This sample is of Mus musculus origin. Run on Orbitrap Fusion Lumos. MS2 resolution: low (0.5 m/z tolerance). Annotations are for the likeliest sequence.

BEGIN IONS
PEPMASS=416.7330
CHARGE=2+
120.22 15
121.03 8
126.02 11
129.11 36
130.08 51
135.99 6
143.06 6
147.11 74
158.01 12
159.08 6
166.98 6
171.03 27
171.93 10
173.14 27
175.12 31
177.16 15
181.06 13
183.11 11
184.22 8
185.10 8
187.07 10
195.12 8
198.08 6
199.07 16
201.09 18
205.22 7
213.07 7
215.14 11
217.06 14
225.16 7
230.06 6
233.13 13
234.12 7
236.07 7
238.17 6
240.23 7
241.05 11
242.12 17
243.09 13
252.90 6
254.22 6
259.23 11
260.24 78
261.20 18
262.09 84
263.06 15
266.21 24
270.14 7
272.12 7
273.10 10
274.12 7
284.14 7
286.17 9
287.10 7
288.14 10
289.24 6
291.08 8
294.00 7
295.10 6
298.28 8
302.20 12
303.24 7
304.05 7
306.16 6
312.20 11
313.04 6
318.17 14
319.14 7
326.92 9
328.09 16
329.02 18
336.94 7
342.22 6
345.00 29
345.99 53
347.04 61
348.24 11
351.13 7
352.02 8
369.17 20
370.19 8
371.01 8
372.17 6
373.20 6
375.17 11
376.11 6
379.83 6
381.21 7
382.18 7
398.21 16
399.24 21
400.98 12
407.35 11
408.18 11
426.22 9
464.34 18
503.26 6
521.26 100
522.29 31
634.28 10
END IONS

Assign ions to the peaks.
147.11  y1+
260.24  y2+
407.35  y3+
464.34  y4+
521.26  y5+
199.07  b2+
312.20  b3+
369.17  b4+
426.22  b5+
129.11  y1-H2O+
130.08  y1-NH3+
181.06  b2-H2O+
351.13  b4-H2O+
171.03  a2+
284.14  a3+
120.22  Imm-F
522.29  y5+ 13C

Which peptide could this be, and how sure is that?
1) [Ammonia-loss]-QSLGGFLK	0.99

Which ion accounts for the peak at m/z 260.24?
m/z 260.24 corresponds to y2+, i.e. the last 2 residues (LK), charge 1+.

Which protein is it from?
Breast carcinoma-amplified sequence 1 homolog (Bcas1, Q80YN3), residues 600 to 607.

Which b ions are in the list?
b2, b3, b4 and b5.